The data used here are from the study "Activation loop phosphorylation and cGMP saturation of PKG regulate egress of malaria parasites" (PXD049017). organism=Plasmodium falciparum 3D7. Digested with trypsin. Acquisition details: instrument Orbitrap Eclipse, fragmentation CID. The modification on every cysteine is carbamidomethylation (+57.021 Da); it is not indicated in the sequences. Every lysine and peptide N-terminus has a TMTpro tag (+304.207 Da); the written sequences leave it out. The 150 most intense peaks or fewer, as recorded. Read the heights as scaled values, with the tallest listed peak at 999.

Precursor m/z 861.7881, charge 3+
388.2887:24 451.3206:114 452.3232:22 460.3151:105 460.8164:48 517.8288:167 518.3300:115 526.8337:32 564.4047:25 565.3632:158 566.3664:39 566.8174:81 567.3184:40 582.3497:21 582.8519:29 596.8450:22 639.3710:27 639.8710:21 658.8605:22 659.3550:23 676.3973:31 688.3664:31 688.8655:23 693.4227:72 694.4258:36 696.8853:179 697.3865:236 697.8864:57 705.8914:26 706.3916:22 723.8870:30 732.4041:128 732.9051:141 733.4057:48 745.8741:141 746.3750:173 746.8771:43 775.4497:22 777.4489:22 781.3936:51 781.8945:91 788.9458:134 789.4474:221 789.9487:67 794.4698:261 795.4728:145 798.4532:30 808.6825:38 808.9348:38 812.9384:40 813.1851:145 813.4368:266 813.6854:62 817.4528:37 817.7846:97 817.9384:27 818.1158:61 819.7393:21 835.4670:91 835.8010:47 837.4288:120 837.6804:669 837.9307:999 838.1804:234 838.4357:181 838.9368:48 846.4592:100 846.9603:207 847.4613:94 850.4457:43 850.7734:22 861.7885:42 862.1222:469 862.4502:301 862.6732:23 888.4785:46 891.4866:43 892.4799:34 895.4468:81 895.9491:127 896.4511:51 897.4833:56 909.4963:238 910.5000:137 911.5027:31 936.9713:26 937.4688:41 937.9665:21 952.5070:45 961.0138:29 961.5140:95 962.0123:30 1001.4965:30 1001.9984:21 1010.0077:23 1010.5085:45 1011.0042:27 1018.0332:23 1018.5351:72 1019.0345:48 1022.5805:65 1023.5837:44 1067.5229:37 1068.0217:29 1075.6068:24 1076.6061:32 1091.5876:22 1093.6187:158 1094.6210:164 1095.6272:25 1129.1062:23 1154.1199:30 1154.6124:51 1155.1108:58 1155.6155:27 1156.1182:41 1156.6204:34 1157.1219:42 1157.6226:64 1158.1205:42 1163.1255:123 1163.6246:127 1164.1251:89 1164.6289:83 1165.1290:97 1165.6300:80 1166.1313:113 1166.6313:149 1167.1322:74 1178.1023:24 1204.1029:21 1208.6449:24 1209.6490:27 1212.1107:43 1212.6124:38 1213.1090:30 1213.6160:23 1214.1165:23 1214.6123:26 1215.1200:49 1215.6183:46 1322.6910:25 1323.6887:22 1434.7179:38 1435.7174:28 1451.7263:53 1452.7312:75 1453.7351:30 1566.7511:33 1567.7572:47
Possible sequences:
1. KVT[Phospho]DENDAIDTQNK (very high)
Molecular formula: C88[13C]21H183N22[15N]6O40P
Precursor error: +0.5 ppm
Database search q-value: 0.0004
Precursor neutral mass: 2582.342 Da
Peak annotations: y1+ (451.3206) | y2+ (565.3632) | y3+ (693.4227) | y4+ (794.4698) | y5+ (909.4963) | y6+ (1022.5805) | y7+ (1093.6187) | y8+ (1208.6449) | y9+ (1322.6910) | y10+ (1451.7263) | y11+ (1566.7511) | b4++ (566.8174) | b6++ (688.3664) | b7++ (745.8741) | b8++ (781.3936) | b9++ (837.9307) | b10++ (895.4468) | b12++ (1010.0077) | y3-NH3+ (676.3973) | y4-NH3+ (777.4489) | y5-H2O+ (891.4866) | y7-H2O+ (1075.6068) | y10-NH3+ (1434.7179) | b3-H3PO4++ (460.3151) | b4-H3PO4++ (517.8288) | b5-H3PO4++ (582.3497) | b6-H3PO4++ (639.3710) | b7-H3PO4++ (696.8853) | b8-H3PO4++ (732.4041) | b9-H3PO4++ (788.9458) | b10-H3PO4++ (846.4592) | b11-H2O++ (936.9713) | b12-H3PO4++ (961.0138) | b12-NH3++ (1001.4965) | b13-H3PO4++ (1018.0332) | parent+++ (861.7885) | y1+ isotope (452.3232) | b3-H3PO4++ isotope (460.8164) | b4-H3PO4++ isotope (518.3300) | y2+ isotope (566.3664) | b4++ isotope (567.3184) | b5-H3PO4++ isotope (582.8519) | b6-H3PO4++ isotope (639.8710) | b6++ isotope (688.8655) | y3+ isotope (694.4258) | b7-H3PO4++ isotope (697.3865) | b7-H3PO4++ 2nd isotope (697.8864) | b8-H3PO4++ isotope (732.9051) | b8-H3PO4++ 2nd isotope (733.4057) | b7++ isotope (746.3750) | b7++ 2nd isotope (746.8771) | b8++ isotope (781.8945) | b9-H3PO4++ isotope (789.4474) | b9-H3PO4++ 2nd isotope (789.9487) | y4+ isotope (795.4728) | b9++ isotope (838.4357) | b9++ 2nd isotope (838.9368) | b10++ isotope (895.9491) | b10++ 2nd isotope (896.4511) | y5+ isotope (910.5000) | y5+ 2nd isotope (911.5027) | b11-H2O++ isotope (937.4688) | b11-H2O++ 2nd isotope (937.9665) | b12-NH3++ isotope (1001.9984) | b12++ isotope (1010.5085) | b12++ 2nd isotope (1011.0042) | y6+ isotope (1023.5837) | y7+ isotope (1094.6210) | y7+ 2nd isotope (1095.6272) | y8+ isotope (1209.6490) | y9+ isotope (1323.6887) | y10-NH3+ isotope (1435.7174) | y10+ isotope (1452.7312) | y10+ 2nd isotope (1453.7351) | y11+ isotope (1567.7572)